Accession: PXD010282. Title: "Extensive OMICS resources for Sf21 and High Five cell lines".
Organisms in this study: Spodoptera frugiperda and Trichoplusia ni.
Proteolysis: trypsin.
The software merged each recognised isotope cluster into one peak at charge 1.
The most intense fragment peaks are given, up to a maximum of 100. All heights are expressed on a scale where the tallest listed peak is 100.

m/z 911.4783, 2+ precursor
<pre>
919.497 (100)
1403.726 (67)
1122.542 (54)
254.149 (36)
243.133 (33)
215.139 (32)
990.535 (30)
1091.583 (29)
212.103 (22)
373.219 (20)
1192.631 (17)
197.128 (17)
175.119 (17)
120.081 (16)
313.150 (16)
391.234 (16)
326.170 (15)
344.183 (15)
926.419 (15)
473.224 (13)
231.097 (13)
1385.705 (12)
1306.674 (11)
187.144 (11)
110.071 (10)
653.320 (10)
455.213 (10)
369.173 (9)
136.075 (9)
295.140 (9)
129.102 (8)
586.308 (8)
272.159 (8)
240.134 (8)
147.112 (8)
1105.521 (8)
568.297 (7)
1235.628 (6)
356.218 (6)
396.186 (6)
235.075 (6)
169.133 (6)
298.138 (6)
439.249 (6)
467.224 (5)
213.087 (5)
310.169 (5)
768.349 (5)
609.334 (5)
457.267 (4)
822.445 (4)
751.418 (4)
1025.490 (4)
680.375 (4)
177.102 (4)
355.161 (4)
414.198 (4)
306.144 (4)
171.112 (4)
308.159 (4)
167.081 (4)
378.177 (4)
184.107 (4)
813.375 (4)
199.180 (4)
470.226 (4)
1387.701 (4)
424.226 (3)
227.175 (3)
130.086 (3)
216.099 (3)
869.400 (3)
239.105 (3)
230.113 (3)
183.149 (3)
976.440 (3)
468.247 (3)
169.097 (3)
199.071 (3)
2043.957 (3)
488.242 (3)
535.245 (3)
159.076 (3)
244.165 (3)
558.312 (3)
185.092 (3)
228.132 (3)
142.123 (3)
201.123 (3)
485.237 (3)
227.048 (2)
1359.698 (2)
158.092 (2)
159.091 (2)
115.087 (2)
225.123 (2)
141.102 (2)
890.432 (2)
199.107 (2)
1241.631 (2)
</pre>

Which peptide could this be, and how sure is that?
LTGFPNTTAPAAAGLTYR
Match probability: 99%

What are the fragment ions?
F immonium 120.081, Y immonium 136.075, int. AP-CO 141.102, y1-NH3 158.092, int. TG 159.076, int. AP 169.097, int. GL 171.112, y1 175.119, int. PN-CO 184.107, a2 187.144, b2-H2O 197.128, int. PN 212.103, b2 215.139, int. NT 216.099, int. APA 240.134, a3 244.165, b3-H2O 254.149, b3 272.159, int. PNT-H2O 295.140, int. TGF 306.144, int. PNT 313.150, int. PNTT 414.198, int. PNTTA 485.237, y5 609.334, y6 680.375, y8 822.445, y9 919.497, y10 990.535, y11 1091.583, y12 1192.631, y13 1306.674, y14-H2O 1385.705, y14 1403.726

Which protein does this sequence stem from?
Poxin isoform X1 (LOC118274833, A0A9R0DDC8, Spodoptera frugiperda), residues 32 to 49 (shared; other genes: 1).

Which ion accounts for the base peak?
Assignment for m/z 919.497: y9, i.e. the last 9 residues (PAAAGLTYR), charge 1+.

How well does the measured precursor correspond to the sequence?
Error 0.0 ppm vs. calculated m/z 911.4783.

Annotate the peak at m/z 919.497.
The ion y9 gives the peak at m/z 919.497; it corresponds to the last 9 residues (PAAAGLTYR), charge 1+.